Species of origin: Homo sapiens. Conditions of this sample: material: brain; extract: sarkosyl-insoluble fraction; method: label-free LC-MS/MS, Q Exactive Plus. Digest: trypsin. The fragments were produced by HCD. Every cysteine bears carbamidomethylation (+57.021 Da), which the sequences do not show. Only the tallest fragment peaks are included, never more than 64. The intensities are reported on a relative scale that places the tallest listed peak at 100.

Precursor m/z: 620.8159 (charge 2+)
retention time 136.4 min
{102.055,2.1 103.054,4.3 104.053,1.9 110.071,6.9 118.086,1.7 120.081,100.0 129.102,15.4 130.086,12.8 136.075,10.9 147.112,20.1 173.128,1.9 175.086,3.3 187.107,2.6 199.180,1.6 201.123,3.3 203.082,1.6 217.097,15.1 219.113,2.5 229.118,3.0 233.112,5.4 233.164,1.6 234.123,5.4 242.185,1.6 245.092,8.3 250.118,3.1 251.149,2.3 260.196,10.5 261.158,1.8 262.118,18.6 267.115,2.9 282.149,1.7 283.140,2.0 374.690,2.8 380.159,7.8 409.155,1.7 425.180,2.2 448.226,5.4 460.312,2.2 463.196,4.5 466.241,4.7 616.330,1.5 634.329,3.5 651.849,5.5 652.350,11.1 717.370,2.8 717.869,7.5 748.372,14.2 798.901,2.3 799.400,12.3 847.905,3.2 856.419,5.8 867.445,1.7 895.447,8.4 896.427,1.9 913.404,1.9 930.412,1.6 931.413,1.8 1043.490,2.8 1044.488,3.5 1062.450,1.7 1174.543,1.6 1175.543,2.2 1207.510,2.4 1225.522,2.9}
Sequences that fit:
#1 LHGGTPANFLDV (prob. 99%)
PTMs: none; Molecular formula: C56H85N15O17; Calculated mass: 1239.6248 Da; Precursor mass error: -6.1 ppm; Explained intensity: 39%; Backbone bonds with an ion: 8 of 11; Source protein: Succinate--CoA ligase [ADP-forming] subunit beta, mitochondrial (SUCLA2, Q9P2R7); Position in protein: 337-348; Organism: Homo sapiens; Specificity: one end was not made by the enzyme; Residues the ladder does not order: L1-H2, G3-T5
Ion assignments: 120.081 immonium F; 748.372 b8; 895.447 b9; 110.071 immonium H; 233.112 y2; 448.226 b9(2+); 466.241 b5; 634.329 b7; 374.690 b8(2+); 251.149 b2; 283.140 internal-PAN; 867.445 a9; 118.086 y1; 282.149 b6(2+)